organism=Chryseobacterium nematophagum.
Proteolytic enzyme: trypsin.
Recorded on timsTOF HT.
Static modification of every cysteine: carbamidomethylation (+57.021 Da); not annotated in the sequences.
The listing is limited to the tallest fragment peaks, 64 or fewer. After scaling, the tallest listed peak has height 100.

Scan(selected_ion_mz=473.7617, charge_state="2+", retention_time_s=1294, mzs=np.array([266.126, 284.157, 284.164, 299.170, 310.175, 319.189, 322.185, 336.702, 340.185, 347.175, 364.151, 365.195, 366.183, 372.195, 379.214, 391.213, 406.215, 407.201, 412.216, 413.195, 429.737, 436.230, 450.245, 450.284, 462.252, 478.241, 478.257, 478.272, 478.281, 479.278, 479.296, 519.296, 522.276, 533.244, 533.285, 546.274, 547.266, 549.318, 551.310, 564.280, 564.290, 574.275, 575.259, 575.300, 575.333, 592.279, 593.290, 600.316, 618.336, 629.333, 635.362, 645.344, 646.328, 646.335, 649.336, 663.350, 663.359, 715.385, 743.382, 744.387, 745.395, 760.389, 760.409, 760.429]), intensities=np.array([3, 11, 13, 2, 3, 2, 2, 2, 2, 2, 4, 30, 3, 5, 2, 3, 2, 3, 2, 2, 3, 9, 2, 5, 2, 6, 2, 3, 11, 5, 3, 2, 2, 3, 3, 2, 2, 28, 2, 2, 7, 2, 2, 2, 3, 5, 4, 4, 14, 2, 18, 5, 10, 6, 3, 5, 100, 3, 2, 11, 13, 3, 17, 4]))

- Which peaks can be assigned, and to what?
  284.164  y3
365.195  b3
478.281  b4
549.318  b5
663.359  b6
760.409  b7
645.344  b6-H2O
646.328  b6-NH3
743.382  b7-NH3
372.195  b7-NH3++
450.284  a4
635.362  a6
266.126  int. QH
379.214  int. QHI
436.230  int. HIAN

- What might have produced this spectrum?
  VQHIANPPA
Confidence: 0.95

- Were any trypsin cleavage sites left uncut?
  No, none.

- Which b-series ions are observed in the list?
  b3, b4, b5, b6 and b7.

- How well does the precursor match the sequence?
  The calculated value is m/z 473.7589, and the resulting error is +5.9 ppm.

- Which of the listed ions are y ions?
  y3.